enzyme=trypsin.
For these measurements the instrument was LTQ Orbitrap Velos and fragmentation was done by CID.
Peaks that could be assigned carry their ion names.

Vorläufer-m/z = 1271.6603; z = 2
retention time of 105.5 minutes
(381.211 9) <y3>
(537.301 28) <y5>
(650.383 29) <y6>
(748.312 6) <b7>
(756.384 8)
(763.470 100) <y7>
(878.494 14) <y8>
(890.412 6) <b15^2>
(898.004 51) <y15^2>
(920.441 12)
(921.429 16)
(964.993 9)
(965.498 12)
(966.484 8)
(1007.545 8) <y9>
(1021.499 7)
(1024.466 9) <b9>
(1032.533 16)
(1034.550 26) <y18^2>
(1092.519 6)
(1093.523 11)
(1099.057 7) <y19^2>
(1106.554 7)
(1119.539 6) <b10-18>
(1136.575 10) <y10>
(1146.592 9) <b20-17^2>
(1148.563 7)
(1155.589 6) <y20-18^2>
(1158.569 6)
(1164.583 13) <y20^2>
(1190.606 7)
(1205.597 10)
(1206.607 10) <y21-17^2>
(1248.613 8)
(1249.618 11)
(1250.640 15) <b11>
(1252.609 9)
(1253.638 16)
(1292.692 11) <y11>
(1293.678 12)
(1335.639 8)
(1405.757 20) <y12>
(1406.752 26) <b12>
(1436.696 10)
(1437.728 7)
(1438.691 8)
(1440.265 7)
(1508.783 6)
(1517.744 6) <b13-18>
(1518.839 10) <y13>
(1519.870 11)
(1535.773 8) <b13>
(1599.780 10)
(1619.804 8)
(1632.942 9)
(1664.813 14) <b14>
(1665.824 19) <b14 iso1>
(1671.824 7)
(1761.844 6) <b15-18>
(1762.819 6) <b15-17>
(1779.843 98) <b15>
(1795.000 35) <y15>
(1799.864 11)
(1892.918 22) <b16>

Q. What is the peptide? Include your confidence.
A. ITMEGTDYLILREEDILGVFSK, confident, 99%

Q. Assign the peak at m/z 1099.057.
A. m/z 1099.057 corresponds to y19^2, i.e. the last 19 residues (EGTDYLILREEDILGVFSK), charge 2+.

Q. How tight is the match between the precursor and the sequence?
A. Using the theoretical m/z of 1271.6591, one obtains an error of +0.9 ppm.